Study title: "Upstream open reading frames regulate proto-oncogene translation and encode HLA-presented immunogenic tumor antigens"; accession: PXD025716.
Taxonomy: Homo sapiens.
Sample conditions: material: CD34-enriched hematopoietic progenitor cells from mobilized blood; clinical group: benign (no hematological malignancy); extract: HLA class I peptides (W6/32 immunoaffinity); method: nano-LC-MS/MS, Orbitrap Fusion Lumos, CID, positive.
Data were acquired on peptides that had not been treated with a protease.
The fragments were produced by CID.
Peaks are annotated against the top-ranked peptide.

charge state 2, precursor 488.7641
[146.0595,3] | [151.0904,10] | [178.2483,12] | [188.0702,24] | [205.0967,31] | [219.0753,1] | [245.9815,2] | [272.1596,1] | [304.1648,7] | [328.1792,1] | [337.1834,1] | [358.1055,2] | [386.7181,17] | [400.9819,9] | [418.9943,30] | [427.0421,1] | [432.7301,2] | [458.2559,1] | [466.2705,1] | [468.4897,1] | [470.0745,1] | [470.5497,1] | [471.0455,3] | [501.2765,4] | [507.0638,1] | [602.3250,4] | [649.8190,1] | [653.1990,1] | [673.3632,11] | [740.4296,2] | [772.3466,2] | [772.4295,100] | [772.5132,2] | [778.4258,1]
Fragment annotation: 205.0967 y1 | 272.1596 int. GLT | 304.1648 y2 | 328.1792 b7-H2O²⁺ | 337.1834 b7²⁺ | 386.7181 b8²⁺ | 501.2765 b5 | 602.3250 b6 | 673.3632 b7 | 772.4295 b8
Matches:
1. RSSGLTAVW | very high
Molecular formula: C43H69N13O13; Theoretical neutral mass: 975.5138 Da; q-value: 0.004; Source protein: Coatomer subunit alpha (COPA, P53621); Location: 412-420; Order taken from the database: R1-L5